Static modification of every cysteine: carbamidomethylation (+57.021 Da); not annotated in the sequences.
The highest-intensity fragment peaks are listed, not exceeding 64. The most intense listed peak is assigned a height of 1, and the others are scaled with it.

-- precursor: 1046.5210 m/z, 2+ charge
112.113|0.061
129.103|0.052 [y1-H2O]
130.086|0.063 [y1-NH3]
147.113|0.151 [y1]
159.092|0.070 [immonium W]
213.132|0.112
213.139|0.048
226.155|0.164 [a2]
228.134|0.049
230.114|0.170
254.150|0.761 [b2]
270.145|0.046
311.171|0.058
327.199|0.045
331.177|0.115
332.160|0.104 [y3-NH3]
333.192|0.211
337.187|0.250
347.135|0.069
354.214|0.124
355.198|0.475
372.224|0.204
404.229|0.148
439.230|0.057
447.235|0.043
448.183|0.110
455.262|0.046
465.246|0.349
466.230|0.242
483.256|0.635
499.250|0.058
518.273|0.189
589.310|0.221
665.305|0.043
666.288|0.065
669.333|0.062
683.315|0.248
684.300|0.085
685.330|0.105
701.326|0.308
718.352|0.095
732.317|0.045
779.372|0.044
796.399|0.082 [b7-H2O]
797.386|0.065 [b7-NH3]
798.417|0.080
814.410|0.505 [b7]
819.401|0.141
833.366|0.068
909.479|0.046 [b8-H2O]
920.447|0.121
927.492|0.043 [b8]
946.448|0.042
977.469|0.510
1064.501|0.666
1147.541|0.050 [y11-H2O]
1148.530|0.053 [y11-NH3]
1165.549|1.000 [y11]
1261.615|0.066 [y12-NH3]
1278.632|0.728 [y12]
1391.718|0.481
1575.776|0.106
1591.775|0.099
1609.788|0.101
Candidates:
* (+26)-NLVSWTSIISGYAMHGMAK | 0.30
Precursor neutral mass: 2091.027 Da

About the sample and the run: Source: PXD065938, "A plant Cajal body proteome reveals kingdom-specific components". Sample from Nicotiana benthamiana. Sample details: material: leaf; extract: streptavidin-enriched biotinylated proteins; treatment: biotin labelling; method: Q Exactive HF, top7; pooled peak list. The peptides come from proteins digested with trypsin. Where isotope peaks gave a fragment's charge, it was converted to its singly charged m/z.